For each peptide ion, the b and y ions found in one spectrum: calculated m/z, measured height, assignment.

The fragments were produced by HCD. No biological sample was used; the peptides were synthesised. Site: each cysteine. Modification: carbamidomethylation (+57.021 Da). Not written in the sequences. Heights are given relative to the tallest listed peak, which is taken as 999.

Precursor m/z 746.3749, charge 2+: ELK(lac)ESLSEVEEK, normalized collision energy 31
147.113	348	y1
243.134	178	b2
276.155	98	y2
405.198	197	y3
443.250	999	b3
460.732	54	y8²⁺
504.266	98	y4
608.801	100	b10²⁺
625.312	185	y10²⁺
633.309	96	y5
720.341	193	y6
833.425	159	y7
920.457	561	y8
1049.500	371	y9
1249.616	44	y10

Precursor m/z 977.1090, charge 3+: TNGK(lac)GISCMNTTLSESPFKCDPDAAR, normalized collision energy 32
175.119	631	y1
216.098	473	b2
246.156	66	y2
265.140	44	y5²⁺
273.119	162	b3
317.193	388	y3
466.716	33	y8²⁺
473.235	232	b4
529.273	999	y5
588.777	20	y10²⁺
618.771	17	b11²⁺
643.341	157	b6
644.300	143	y6
730.373	32	b7
804.331	11	y7
847.396	95	y15²⁺
890.404	19	b8
897.920	49	y16²⁺
1135.487	67	b10
1201.027	336	b21²⁺
1249.553	119	b22²⁺
1414.636	154	y25²⁺

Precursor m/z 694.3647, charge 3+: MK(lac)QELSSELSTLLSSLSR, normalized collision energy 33
175.119	999	y1
460.222	100	b3
462.267	101	y4
549.299	345	y5
662.383	315	y6
702.349	100	b5
775.467	125	y7
963.547	129	y9
1205.572	265	b10

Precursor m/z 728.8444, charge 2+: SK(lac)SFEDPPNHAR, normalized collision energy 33
175.119	123	y1
246.156	34	y2
288.155	231	b2
346.185	69	y6²⁺
375.187	134	b3
594.311	49	y5
691.363	999	y6
806.390	41	y7
935.433	38	y8
1082.501	44	y9
1169.533	187	y10

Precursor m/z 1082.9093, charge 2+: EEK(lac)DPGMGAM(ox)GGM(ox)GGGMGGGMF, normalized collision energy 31
166.086	147	y1
259.092	216	b2
297.127	525	y2
459.209	541	b3
468.191	250	y5
574.235	627	b4
599.232	157	y6
713.275	202	y8
770.296	372	y9
859.350	999	b7
906.339	64	b19²⁺
916.372	290	b8
917.331	124	y10
987.409	370	b9
1031.374	295	y12
1134.444	424	b10
1178.410	98	y13
1191.466	75	b11
1248.487	105	b12
1306.468	238	y15
1395.522	33	b13
1437.509	31	y16
1509.565	127	b15
1566.587	97	b16
1591.583	434	y18
1706.610	29	y19

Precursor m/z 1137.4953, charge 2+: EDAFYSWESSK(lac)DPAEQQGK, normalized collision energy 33
147.113	42	y1
204.134	93	y2
245.077	167	b2
316.114	362	b3
332.193	125	y3
460.251	138	y4
463.182	85	b4
589.294	150	y5
626.246	17	b5
660.331	50	y6
713.278	23	b6
757.384	999	y7
872.411	156	y8
1072.527	85	y9
1159.559	77	y10
1246.591	181	y11
1375.634	100	y12
1561.713	62	y13
1648.745	57	y14

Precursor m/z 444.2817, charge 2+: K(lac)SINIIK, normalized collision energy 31
147.113	999	y1
244.166	534	y4²⁺
260.197	416	y2
288.155	247	b2
373.281	82	y3
401.239	201	b3
487.324	374	y4
515.282	312	b4
600.408	420	y5
628.366	415	b5
687.440	823	y6
741.451	5	b6

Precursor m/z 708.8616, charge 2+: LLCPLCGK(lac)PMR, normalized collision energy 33
175.119	610	y1
227.175	712	b2
403.212	732	y3
603.328	94	y4
660.350	999	y5
1014.511	78	b8

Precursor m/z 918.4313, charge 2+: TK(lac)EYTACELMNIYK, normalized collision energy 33
147.113	151	y1
302.171	999	b2
310.176	303	y2
423.260	60	y3
431.214	846	b3
537.303	271	y4
594.277	43	b4
668.344	244	y5
766.362	35	b6
781.428	148	y6
910.470	145	y7
1055.435	34	b8

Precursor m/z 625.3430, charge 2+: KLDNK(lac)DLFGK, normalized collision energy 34
147.113	624	y1
204.134	999	y2
242.186	111	b2
351.203	595	y3
357.213	157	b3
393.703	46	b6²⁺
464.287	316	y4
471.256	49	b4
561.295	61	y9²⁺
579.314	201	y5
671.372	67	b5
779.430	104	y6
786.399	504	b6
893.473	267	y7
899.483	286	b7
1008.500	633	y8
1046.552	163	b8
1103.573	70	b9
1121.584	507	y9

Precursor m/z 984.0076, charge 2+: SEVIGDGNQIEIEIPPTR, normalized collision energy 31
175.119	245	y1
217.082	321	b2
316.150	307	b3
429.234	28	b4
470.272	999	y4
486.256	3	b5
583.356	80	y5
601.283	50	b6
712.399	105	y6
772.347	34	b8
825.483	86	y7
826.436	13	y15²⁺
900.406	55	b9
940.492	5	y17²⁺
954.525	96	y8
1013.490	24	b10
1067.609	82	y9
1142.532	14	b11
1195.668	9	y10
1255.616	7	b12
1309.711	13	y11
1366.733	66	y12
1384.659	51	b13
1481.759	45	y13
1497.743	7	b14
1538.781	164	y14
1651.865	18	y15
1691.849	4	b16